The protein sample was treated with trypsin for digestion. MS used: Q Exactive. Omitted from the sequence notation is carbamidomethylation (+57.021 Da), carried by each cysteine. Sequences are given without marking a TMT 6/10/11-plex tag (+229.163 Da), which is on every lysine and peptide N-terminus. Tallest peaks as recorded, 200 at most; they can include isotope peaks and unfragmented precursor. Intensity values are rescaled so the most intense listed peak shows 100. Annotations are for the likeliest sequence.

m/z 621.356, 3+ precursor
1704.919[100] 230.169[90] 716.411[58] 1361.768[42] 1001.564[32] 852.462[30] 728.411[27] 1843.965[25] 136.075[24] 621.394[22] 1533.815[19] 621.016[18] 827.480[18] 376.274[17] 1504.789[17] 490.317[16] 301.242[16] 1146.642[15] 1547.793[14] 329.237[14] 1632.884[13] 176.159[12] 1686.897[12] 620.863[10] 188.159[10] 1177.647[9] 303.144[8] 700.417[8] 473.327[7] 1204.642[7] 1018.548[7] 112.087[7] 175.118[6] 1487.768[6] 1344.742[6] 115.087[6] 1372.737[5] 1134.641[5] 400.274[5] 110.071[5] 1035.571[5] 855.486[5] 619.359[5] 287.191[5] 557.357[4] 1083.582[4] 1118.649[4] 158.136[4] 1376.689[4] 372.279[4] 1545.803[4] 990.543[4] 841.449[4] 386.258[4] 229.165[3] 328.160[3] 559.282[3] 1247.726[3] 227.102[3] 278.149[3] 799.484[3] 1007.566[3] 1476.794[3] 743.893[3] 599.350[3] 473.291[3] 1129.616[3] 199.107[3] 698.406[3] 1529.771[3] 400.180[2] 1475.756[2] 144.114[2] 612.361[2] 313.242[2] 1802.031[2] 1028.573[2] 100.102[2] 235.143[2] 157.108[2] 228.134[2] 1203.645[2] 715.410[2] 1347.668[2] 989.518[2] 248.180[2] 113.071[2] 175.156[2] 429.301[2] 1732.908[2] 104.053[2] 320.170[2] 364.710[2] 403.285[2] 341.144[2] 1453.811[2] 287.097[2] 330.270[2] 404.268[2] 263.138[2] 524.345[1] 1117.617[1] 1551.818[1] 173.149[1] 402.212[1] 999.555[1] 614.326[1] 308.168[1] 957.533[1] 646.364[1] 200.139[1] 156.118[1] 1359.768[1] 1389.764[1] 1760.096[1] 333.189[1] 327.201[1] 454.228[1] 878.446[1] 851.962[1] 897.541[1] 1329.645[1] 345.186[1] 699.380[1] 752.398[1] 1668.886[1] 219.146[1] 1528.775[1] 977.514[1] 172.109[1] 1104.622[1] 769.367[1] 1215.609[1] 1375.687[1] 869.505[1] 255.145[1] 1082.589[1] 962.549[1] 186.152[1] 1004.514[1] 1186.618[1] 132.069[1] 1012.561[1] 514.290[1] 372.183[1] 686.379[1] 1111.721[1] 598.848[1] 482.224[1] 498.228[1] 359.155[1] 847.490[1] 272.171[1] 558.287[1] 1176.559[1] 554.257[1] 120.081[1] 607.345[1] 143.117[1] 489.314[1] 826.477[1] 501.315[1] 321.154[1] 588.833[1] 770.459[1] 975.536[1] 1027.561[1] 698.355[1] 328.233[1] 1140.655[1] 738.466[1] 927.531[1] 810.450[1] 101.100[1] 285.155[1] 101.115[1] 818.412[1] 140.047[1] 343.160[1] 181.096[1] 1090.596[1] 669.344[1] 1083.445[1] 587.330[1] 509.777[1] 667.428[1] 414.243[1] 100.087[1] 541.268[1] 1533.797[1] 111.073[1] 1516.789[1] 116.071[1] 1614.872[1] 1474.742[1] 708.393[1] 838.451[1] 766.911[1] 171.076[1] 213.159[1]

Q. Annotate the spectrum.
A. {"376.274": "y1", "490.317": "y2", "619.359": "y3", "716.411": "y4", "1035.571": "y6", "1134.641": "y7", "1247.726": "y8", "1361.768": "y9", "1476.794": "y10", "1533.815": "y11", "329.237": "b1", "386.258": "b2", "728.411": "b5", "827.480": "b6", "990.543": "b7", "1146.642": "b8", "1372.737": "b10", "743.893": "b11++", "698.406": "y4-H2O", "699.380": "y4-NH3", "855.486": "y5-NH3", "1018.548": "y6-NH3", "509.777": "y6-NH3++", "1117.617": "y7-NH3", "1344.742": "y9-NH3", "1516.789": "y11-NH3", "810.450": "b6-NH3", "1129.616": "b8-NH3", "301.242": "a1", "473.291": "a3", "700.417": "a5", "799.484": "a6", "962.549": "a7", "1118.649": "a8", "287.097": "internal-GDN", "327.201": "internal-NLV", "341.144": "internal-PEN", "343.160": "internal-DNL", "400.180": "internal-GDNL", "112.087": "imm. R-NH3", "136.075": "imm. Y", "230.169": "intact tag"}

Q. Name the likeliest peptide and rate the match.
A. VGDNLVYRPENK 99%

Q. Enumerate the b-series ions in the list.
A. b1, b2, b5, b6, b7, b8, b10 and b11.

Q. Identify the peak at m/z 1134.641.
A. The ion y7 accounts for m/z 1134.641: the last 7 residues (VYRPENK), charge 1+.